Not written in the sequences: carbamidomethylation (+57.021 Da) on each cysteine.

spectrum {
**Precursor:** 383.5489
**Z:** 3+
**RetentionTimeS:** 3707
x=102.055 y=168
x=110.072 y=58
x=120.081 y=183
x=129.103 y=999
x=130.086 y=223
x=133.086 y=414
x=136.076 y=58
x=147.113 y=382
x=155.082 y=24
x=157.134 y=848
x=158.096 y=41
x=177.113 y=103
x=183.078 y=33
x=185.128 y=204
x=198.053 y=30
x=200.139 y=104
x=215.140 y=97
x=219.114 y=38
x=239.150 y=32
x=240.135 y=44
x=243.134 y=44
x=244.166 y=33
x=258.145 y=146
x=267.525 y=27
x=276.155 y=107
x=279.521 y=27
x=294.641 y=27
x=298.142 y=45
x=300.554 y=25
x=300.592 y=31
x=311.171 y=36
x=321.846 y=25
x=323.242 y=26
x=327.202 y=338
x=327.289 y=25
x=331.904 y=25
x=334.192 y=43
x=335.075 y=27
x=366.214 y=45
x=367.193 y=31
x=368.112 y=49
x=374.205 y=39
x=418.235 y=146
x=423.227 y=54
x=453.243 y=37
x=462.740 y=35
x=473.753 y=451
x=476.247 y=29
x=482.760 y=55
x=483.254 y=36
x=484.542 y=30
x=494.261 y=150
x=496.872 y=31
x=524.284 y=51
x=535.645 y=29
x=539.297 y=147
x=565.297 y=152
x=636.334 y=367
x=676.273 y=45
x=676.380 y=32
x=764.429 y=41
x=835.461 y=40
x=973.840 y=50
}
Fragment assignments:
147.113,y1 +K
276.155,y2 +E
423.227,y3 +F
494.261,y4 +A
565.297,y5 +A
636.334,y6 +A
764.429,y7 +K
835.461,y8 +A
418.235,y8(2+)
482.760,y9(2+) +E
539.297,y10(2+) +L
185.128,b2 +AL
129.103,y1-18
130.086,y1-17
258.145,y2-18
476.247,y4-18
374.205,y7-17(2+)
473.753,y9-18(2+)
367.193,b4-18
157.134,a2
200.139,int AK
215.140,int LE-28
219.114,int AF
243.134,int LE
102.055,immonium E
120.081,immonium F
ID: ALEAKAAAFEK (very strong)
Molecular formula: C52H85N13O16
Monoisotopic mass: 1147.6237 Da
Error: +1.0 ppm
Intensity explained: 72%
Protein's organism: Homo sapiens
Neutral mass: 1147.625 Da
Order not fixed by the main ion series: none

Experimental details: Sample origin: Homo sapiens. The proteins were cleaved with trypsin. The spectra were recorded with HCD fragmentation.